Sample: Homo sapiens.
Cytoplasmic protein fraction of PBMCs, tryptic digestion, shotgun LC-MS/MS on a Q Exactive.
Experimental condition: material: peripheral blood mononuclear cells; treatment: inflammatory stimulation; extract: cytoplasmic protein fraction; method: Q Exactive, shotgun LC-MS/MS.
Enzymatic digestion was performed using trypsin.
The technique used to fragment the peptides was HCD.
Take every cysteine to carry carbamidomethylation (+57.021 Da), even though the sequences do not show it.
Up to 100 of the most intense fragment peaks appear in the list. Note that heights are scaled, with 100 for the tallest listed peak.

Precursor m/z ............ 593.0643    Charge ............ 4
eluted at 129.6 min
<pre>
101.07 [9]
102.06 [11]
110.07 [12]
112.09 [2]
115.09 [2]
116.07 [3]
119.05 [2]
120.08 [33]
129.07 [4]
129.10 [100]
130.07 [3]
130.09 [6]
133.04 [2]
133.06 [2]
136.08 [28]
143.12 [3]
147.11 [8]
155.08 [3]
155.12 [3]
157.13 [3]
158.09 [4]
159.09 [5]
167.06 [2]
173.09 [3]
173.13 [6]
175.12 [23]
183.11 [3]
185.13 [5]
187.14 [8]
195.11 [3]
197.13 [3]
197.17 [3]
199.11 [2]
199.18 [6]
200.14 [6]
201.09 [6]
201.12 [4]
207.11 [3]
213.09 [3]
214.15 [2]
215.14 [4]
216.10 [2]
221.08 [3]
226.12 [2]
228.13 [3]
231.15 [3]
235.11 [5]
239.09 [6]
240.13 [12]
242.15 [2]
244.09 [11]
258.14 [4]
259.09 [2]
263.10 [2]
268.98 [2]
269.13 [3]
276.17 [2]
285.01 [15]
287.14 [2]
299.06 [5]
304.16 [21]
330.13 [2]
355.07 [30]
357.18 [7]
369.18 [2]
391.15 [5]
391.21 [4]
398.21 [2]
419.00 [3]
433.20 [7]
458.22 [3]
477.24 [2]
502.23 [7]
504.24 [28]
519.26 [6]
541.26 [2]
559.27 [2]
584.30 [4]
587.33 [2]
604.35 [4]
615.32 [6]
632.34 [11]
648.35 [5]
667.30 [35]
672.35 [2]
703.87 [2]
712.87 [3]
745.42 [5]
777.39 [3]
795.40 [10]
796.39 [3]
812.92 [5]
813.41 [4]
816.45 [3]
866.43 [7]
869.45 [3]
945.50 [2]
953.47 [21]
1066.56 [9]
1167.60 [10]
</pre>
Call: KFDQLLAEEKTISAKYAEER (99%)
PTMs: none
Calculated monoisotopic mass: 2368.2274 Da
Mass error: +0.3 ppm
Share of listed intensity explained: 59%
Bonds covered: 17 of 19
Residues whose order the peaks leave open: K1-F2, D3-Q4
Annotated peaks: 667.30 -> y5; 120.08 -> imm(F); 504.24 -> y4; 136.08 -> imm(Y); 175.12 -> y1; 953.47 -> y8; 304.16 -> y2; 244.09 -> internal DQ; 632.34 -> b5; 102.06 -> imm(E); 1167.60 -> y10; 795.40 -> y6; 101.07 -> imm(Q); 1066.56 -> y9; 187.14 -> internal TI-CO; 866.43 -> y7; 502.23 -> b4-NH3; 433.20 -> y3; 357.18 -> internal DQL; 519.26 -> b4; 173.13 -> internal IS-CO; 201.09 -> internal AE; 615.32 -> b5-NH3; 200.14 -> internal AK; 235.11 -> internal YA; 648.35 -> y11++; 185.13 -> internal LA; 812.92 -> y14++; 745.42 -> b6; 215.14 -> internal TI; 158.09 -> y1-NH3; 201.12 -> internal IS; 584.30 -> y10++; 173.09 -> internal AE-CO; 777.39 -> y13++; 197.13 -> internal TI-H2O; 207.11 -> internal YA-CO; 712.87 -> y12++; 816.45 -> b7; 869.45 -> y15++; 183.11 -> internal IS-H2O; 458.22 -> internal AEEK; 157.13 -> internal LA-CO; 242.15 -> internal QL; 112.09 -> imm(R-NH3); 330.13 -> internal AEE; 214.15 -> internal QL-CO; 398.21 -> y6++; 263.10 -> internal FD; 287.14 -> y2-NH3; 945.50 -> b8; 477.24 -> y8++; 276.17 -> b2; 216.10 -> internal DQ-CO; 259.09 -> internal EE; 703.87 -> y12-H2O++